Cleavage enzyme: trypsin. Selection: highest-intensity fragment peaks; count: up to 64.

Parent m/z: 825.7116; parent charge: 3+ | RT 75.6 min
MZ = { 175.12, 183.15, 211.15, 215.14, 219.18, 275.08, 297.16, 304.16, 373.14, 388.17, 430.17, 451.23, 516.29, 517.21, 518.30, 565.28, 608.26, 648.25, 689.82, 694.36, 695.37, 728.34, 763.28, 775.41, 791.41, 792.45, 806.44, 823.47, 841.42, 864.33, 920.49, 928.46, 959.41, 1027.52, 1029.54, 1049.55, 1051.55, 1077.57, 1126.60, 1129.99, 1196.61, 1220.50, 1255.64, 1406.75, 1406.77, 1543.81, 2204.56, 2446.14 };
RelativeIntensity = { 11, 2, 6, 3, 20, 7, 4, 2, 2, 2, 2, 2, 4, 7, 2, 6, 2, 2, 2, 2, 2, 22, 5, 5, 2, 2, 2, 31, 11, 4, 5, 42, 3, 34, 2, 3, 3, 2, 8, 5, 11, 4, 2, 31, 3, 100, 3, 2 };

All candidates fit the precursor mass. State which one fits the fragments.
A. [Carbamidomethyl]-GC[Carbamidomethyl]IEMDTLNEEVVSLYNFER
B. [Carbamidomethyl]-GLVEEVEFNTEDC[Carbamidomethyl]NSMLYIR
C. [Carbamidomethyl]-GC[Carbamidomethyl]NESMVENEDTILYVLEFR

Which one? A, [Carbamidomethyl]-GC[Carbamidomethyl]IEMDTLNEEVVSLYNFER. Count of matched b and y ions: 17 for A, 1 for B and 3 for C.

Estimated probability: 90%
Explained peaks: y7 = 928.46 | y8 = 1027.52 | y5 = 728.34 | y6 = 841.42 | y1 = 175.12 | y9 = 1126.60 | b2 = 275.08 | b4 = 517.21 | y4 = 565.28 | b6 = 763.28 | b7 = 864.33 | b10 = 1220.50 | b8-H2O = 959.41 | y2 = 304.16 | y10 = 1255.64 | b5 = 648.25 | y3 = 451.23 | b3 = 388.17